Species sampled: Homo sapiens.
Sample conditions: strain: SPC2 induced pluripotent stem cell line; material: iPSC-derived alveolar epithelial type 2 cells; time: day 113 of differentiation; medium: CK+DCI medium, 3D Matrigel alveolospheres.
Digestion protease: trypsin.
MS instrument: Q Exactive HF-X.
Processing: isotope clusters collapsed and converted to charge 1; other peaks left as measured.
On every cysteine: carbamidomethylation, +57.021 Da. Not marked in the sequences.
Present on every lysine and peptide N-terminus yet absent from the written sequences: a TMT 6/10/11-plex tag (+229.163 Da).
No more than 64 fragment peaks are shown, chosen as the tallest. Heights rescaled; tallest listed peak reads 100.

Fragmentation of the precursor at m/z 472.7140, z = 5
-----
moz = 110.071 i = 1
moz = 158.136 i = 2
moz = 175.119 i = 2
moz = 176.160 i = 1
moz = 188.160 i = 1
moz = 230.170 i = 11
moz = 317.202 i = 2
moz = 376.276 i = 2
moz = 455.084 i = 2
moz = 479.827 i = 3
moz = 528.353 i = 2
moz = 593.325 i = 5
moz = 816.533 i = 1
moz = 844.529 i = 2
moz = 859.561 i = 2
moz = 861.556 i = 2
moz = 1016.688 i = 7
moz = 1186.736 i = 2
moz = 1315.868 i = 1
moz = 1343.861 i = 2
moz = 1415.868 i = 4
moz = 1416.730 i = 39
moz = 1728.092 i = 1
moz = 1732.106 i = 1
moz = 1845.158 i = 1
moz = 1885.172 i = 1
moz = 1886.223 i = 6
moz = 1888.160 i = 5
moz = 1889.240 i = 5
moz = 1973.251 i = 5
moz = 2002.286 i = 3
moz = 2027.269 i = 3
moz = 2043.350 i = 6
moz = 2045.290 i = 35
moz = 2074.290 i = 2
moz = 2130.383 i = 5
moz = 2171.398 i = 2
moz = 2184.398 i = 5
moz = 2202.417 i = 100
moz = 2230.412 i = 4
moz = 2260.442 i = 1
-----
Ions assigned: intact tag (230.170), b1 (317.202), y1 (376.276), y5 (1016.688), a6 (1315.868), b6 (1343.861), y10 (2043.350)
Potential peptides: {"SPSQKKPVSKK": "strong"}
Modifications: only the fixed ones
Precursor error: -0.0 ppm
Backbone bonds with an ion: 3 of 10
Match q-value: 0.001
From protein: Core histone macro-H2A.1 (MACROH2A1, O75367)
Protein positions: 138-148
Observed mass: 2358.534 Da
Residues whose order the peaks leave open: P2-K6, P7-K10